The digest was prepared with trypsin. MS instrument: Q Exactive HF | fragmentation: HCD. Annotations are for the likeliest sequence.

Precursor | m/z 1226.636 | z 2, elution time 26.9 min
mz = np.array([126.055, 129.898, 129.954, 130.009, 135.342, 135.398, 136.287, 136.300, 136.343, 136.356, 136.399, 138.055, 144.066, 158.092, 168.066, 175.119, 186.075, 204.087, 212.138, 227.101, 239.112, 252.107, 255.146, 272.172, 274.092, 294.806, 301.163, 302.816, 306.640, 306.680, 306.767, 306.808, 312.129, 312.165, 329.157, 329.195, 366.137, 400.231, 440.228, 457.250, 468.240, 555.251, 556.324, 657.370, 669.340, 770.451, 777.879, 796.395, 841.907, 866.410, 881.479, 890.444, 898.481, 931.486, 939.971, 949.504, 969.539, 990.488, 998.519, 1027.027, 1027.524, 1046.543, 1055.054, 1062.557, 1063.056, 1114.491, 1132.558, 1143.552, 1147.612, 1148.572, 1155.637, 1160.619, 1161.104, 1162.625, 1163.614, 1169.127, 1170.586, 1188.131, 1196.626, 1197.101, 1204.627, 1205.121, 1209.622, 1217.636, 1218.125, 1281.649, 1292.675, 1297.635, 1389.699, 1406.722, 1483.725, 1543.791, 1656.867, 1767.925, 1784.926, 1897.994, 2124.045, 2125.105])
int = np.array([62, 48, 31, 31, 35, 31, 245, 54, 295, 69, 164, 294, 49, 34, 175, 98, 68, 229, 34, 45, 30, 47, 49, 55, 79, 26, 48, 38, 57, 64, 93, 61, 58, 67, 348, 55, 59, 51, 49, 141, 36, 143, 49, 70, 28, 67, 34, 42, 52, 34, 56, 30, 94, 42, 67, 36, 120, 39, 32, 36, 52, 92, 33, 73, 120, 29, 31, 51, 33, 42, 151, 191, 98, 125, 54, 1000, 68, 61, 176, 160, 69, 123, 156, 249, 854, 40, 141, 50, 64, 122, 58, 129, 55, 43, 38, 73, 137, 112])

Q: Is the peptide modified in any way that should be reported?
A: No.

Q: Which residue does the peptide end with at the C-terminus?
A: Arginine, R.

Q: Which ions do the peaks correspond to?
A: 175.119 -> y1 +R, 272.172 -> y2 +P, 329.195 -> y3 +G, 400.231 -> y4 +A, 457.250 -> y5 +G, 556.324 -> y6 +V, 657.370 -> y7 +T, 770.451 -> y8 +L, 969.539 -> y10 +AQ, 1155.637 -> y11 +W, 1292.675 -> y12 +H, 1406.722 -> y13 +N, 1543.791 -> y14 +H, 1656.867 -> y15 +L, 1784.926 -> y16 +Q, 1897.994 -> y17 +I, 949.504 -> y17(2+), 1169.127 -> y21(2+), 329.157 -> b3 +DGR, 555.251 -> b5 +PE, 796.395 -> b7 +IQ, 1046.543 -> b9 +LH, 1297.635 -> b11 +NH, 1483.725 -> b12 +W, 777.879 -> b13(2+) +A, 841.907 -> b14(2+) +Q, 998.519 -> b17(2+) +LTV, 1027.027 -> b18(2+) +G, 2124.045 -> b19 +A, 1062.557 -> b19(2+), 158.092 -> y1-NH3, 255.146 -> y2-NH3, 312.165 -> y3-NH3, 440.228 -> y5-NH3, 881.479 -> y9-NH3, 1389.699 -> y13-NH3, 1767.925 -> y16-NH3, 1160.619 -> y21-NH3(2+), 312.129 -> b3-NH3, 1143.552 -> b10-NH3, 939.971 -> b16-H2O(2+), 301.163 -> a3, 1217.636 -> parent-H2O(2+), 1218.125 -> parent-NH3(2+), 227.101 -> internal PE, 252.107 -> internal HN, 1027.524 -> b18(2+)+i, 1063.056 -> b19(2+)+i

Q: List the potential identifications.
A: DGRPEIQLHNHWAQLTVGAGPR - 99%

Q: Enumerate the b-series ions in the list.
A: b3, b5, b7, b9, b11, b12, b13, b14, b17, b18 and b19.

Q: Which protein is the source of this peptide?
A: Sex hormone-binding globulin (SHBG, P04278), residues 102 to 123.